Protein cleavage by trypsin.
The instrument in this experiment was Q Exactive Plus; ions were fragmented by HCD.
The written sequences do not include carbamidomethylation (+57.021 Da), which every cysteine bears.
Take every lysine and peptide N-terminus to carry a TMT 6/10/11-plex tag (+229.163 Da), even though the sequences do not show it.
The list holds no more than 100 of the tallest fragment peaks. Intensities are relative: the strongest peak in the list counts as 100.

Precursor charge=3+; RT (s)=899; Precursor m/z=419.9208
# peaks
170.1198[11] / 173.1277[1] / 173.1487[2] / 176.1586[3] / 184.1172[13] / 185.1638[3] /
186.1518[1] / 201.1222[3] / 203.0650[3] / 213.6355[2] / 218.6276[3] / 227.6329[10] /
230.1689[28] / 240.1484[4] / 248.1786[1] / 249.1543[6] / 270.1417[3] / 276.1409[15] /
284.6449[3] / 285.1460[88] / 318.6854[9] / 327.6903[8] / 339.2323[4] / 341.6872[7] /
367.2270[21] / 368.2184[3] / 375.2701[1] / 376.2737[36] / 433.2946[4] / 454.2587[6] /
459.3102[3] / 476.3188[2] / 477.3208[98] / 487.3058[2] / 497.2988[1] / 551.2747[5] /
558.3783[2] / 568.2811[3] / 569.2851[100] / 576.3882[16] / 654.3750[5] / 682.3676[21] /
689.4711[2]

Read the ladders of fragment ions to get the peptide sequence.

Since the precursor at m/z 419.9208 has charge 3+, its neutral mass is 1256.741 Da.

y series | from C-terminus | start H2O + H+ (19.018):
y1 376.2737: +357.2559 = K(+229.16)
y2 477.3208: +101.0471 = T
y3 576.3882: +99.0674 = V
y4 689.4711: +113.0829 = L/I
End of the y ladder to MH+: 568.28 = an unresolved gap

b series, reading in from the N-terminus, initial value a proton (1.007):
b1 367.2270: +366.2197 = H with the terminal +229.16
b2 454.2587: +87.0317 = S
b3 569.2851: +115.0264 = D
b4 682.3676: +113.0825 = L/I
Whole peptide (MH+, less water) minus the last b ion: 557.37 = an unresolved gap

The peptide HSDLVTK is the match, with a theoretical mass of 1256.749 Da. The mass differences alone cannot distinguish L from I.

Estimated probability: 99%
Peak labels: 173.1277 int(VT-CO) | 184.1172 b(1) 2+ | 201.1222 int(VT) | 203.0650 int(SD) | 218.6276 b(2)-H2O 2+ | 227.6329 b(2) 2+ | 230.1689 intact tag | 276.1409 b(3)-H2O 2+ | 285.1460 b(3) 2+ | 339.2323 a(1) | 341.6872 b(4) 2+ | 367.2270 b(1) | 376.2737 y(1) | 454.2587 b(2) | 459.3102 y(2)-H2O | 477.3208 y(2) | 551.2747 b(3)-H2O | 558.3783 y(3)-H2O | 569.2851 b(3) | 576.3882 y(3) | 654.3750 a(4) | 682.3676 b(4) | 689.4711 y(4)